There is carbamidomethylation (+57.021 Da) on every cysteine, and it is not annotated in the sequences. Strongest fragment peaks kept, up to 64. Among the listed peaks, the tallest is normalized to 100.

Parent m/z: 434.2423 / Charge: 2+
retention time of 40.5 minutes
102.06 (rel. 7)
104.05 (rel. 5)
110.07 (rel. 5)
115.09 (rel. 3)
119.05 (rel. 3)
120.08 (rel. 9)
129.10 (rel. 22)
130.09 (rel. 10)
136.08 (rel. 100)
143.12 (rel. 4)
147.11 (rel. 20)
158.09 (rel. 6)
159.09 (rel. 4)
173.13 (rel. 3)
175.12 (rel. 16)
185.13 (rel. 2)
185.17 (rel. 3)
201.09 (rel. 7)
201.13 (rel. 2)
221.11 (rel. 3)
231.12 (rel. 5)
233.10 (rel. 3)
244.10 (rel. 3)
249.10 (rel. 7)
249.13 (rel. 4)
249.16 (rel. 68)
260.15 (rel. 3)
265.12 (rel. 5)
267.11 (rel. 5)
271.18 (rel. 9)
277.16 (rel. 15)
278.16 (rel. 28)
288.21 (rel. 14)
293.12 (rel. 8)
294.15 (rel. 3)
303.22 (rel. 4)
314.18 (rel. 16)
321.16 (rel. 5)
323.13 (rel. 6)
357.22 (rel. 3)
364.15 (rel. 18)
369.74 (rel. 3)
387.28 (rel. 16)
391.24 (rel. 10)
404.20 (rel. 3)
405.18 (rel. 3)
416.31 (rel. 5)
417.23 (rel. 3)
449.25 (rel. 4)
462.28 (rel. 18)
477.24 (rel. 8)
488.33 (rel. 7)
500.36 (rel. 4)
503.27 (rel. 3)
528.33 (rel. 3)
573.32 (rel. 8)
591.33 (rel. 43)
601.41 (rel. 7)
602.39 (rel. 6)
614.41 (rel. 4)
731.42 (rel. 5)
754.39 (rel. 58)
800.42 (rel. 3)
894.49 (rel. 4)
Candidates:
1. IYEALMK - very strong
Mods: none | Theoretical neutral mass: 866.4572 Da | Precursor mass error: +14.8 ppm | Backbone bonds with an ion: 6 of 6 | Source protein: Anaerobic ribonucleoside-triphosphate reductase (nrdD, A0AAW9K2U6) | Position in protein: 38-44 | Protein's organism: Carnobacterium maltaromaticum | Order not fixed by the main ion series: none
Labelled peaks: y1 = 147.11 | y2 = 278.16 | y3 = 391.24 | y4 = 462.28 | y5 = 591.33 | y6 = 754.39 | b2 = 277.16 | b4 = 477.24 | y1-H2O = 129.10 | y1-NH3 = 130.09 | y2-H2O = 260.15 | y5-H2O = 573.32 | a2 = 249.16 | a4 = 449.25 | internal-AL = 185.13 | internal-EA = 201.09 | internal-YE-CO = 265.12 | internal-YE = 293.12 | internal-EAL = 314.18 | internal-YEA = 364.15 | immonium E = 102.06 | immonium M = 104.05 | immonium Y = 136.08
Likely interfering peptide: KLVESENIVLR/3 at m/z 433.93, with y1 = 175.12 | y2 = 288.21 | y3 = 387.28 | y4 = 500.36 | y5 = 614.41 | b7 = 800.42

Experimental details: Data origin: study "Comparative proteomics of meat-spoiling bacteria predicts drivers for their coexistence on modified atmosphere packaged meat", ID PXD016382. Conditions of this sample: material: bacterial cells; medium: meat simulation medium; time: exponential growth phase. The digestion used trypsin. The measurements used Q Exactive HF-X as the mass spectrometer and HCD for fragmentation.